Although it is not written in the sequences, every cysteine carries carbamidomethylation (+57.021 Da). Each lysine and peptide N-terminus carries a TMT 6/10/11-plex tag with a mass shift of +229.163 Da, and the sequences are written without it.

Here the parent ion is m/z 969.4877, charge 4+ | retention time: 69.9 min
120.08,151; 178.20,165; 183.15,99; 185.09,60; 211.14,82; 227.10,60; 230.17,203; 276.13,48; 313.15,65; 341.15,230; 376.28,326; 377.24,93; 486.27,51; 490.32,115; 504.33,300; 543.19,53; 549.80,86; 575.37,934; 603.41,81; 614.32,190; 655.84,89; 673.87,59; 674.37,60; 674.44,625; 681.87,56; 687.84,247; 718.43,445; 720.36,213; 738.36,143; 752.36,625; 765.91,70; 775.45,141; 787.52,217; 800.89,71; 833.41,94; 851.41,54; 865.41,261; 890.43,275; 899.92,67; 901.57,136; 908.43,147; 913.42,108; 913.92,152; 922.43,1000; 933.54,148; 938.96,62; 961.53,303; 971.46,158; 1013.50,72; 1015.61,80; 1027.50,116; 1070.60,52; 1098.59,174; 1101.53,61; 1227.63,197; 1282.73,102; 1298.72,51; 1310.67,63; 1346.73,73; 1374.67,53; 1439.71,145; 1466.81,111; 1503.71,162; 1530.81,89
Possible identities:
#1 FILDGWHEM(ox)EPENPLFQPSPSM(diox)NNLVAQK (high, 85%)
Elemental formula: C168[13C]8H266N40[15N]2O52S2
Calculated monoisotopic mass: 3873.9112 Da
Error: +2.7 ppm
Matched intensity: 80%
Cleavages seen: 22 of 28
Protein: Hydroxyacyl-coenzyme A dehydrogenase, mitochondrial (Hadh, Q61425)
Location: 272-300
Organism: Mus musculus
Precursor neutral mass: 3873.922 Da
Order not shown by the fragments: P14-L15, F16-S19, P20-M22
Ion assignments:
376.28: y1
504.33: y2
575.37: y3
674.44: y4
787.52: y5
901.57: y6
1015.61: y7
681.87: y10^2
377.24: b1
490.32: b2
603.41: b3
718.43: b4
775.45: b5
961.53: b6
1098.59: b7
549.80: b7^2
1227.63: b8
614.32: b8^2
1374.67: b9
687.84: b9^2
1503.71: b10
752.36: b10^2
800.89: b11^2
865.41: b12^2
922.43: b13^2
1027.50: b15^2
1310.67: b9-CH4SO
1439.71: b10-CH4SO
913.42: b13-H2O^2
913.92: b13-NH3^2
933.54: a6
1070.60: a7
183.15: internal-PL-CO
185.09: internal-PS
211.14: internal-PL
227.10: internal-EP
276.13: internal-FQ
313.15: internal-QPS
341.15: internal-PEN
486.27: internal-PLFQ
543.19: internal-HEM(ox)E
120.08: immonium F
230.17: cleaved tag

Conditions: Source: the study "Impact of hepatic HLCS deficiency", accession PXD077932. Sample from Mus musculus. Experimental condition: run type: fraction series; material: liver; genotype: Hlcs floxed; time: 24 h fasted; tmt mix: eGFP-injected control and iCre-injected Hlcs liver knockout; fraction: 8. Proteins were digested with trypsin. Acquisition details: instrument Orbitrap Fusion Lumos, fragmentation HCD.